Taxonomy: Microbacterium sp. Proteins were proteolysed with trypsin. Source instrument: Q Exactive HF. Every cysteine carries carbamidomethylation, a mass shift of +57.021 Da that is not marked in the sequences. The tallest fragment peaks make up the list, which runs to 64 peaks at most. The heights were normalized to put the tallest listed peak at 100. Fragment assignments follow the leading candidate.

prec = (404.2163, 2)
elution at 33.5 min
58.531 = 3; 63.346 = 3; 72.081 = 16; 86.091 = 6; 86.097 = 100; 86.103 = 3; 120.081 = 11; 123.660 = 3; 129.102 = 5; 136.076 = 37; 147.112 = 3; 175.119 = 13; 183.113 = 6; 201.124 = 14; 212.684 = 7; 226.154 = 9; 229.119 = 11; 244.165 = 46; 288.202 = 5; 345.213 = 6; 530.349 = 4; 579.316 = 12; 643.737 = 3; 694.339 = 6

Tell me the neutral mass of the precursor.
806.418 Da, calculated as (m/z − 1.00728) × 2.

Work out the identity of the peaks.
147.112: y1
244.165: y2
345.213: y3
579.316: y5
694.339: y6
229.119: b2
129.102: y1-H2O
226.154: y2-H2O
201.124: a2
86.097: L/I immonium
120.081: F immonium

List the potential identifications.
{"LDSFTPK": 0.99}